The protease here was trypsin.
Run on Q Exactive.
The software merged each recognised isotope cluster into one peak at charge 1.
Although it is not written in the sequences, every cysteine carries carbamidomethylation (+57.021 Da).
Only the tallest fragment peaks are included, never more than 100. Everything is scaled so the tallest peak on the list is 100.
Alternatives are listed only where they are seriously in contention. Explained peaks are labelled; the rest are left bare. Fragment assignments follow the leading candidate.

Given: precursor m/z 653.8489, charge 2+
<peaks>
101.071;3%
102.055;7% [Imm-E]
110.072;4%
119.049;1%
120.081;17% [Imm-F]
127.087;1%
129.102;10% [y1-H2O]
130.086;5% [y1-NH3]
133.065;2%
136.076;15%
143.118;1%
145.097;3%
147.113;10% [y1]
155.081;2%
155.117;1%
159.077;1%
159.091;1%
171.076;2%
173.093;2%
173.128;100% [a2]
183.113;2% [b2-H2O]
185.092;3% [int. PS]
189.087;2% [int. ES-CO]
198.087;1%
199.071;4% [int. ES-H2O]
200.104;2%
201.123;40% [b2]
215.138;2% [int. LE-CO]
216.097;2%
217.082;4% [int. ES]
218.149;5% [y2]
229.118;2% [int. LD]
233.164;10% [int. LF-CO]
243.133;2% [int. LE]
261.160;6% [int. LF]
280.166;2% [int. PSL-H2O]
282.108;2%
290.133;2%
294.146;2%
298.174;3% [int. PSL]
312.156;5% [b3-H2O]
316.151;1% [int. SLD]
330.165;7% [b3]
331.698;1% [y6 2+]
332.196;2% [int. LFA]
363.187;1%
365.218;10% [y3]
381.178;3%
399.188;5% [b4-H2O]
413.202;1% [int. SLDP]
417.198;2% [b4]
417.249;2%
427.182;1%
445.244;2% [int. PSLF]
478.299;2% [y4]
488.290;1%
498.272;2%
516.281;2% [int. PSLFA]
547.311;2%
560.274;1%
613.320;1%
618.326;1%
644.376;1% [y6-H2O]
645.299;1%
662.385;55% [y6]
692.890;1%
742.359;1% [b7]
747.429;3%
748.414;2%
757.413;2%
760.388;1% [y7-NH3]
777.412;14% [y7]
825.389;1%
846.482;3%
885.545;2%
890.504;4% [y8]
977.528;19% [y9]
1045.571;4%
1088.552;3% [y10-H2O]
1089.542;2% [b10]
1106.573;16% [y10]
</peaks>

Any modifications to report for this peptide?
No modifications to list.

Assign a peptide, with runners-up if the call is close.
* SLESLDPSLFAK (99%)

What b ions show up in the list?
b2, b3, b4, b7 and b10.

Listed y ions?
y1, y2, y3, y4, y6, y7, y8, y9 and y10.

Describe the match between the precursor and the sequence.
Error +1.2 ppm vs. calculated m/z 653.8481.